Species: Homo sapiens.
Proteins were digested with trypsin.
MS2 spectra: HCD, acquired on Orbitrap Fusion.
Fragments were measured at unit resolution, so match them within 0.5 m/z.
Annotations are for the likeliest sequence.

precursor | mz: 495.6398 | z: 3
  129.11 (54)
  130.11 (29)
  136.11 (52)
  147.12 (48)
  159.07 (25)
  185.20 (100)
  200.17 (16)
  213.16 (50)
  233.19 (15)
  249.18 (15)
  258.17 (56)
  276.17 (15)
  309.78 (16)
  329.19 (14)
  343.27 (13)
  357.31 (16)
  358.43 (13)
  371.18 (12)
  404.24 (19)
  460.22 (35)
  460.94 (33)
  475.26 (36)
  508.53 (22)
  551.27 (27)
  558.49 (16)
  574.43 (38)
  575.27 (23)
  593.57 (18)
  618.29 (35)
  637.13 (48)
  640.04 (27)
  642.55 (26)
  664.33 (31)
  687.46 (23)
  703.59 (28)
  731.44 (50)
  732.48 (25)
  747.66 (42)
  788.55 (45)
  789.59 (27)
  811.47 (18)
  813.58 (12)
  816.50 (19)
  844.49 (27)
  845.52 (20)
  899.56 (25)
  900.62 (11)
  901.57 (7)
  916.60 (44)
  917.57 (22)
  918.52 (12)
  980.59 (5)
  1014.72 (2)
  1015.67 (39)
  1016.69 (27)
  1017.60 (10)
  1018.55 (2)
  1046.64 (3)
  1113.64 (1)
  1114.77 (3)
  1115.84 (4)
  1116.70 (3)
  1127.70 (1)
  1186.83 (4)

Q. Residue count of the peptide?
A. It contains 14 residues.

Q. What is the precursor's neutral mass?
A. The calculation (m/z − 1.00728) × 3 returns 1483.898 Da.

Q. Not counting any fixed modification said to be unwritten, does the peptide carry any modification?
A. No modifications to list.

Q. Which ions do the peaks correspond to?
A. 129.11 is y1-H2O; 147.12 is y1; 185.20 is a2; 213.16 is b2; 276.17 is y2; 343.27 is a4; 371.18 is b4; 404.24 is y3; 475.26 is y4; 508.53 is y9(2+); 574.43 is y5; 593.57 is y11(2+); 637.13 is y12(2+); 687.46 is y6; 788.55 is y7; 789.59 is y7 iso1; 899.56 is y8-NH3; 900.62 is y8-NH3 iso1; 916.60 is y8; 917.57 is y8 iso1; 1015.67 is y9; 1016.69 is y9 iso1; 1114.77 is y10

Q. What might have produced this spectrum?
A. VLSAVVQTLVAKEK [99%]

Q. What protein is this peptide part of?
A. Histone-lysine N-methyltransferase, H3 lysine-36 specific (NSD1, Q96L73), residues 2424 to 2437.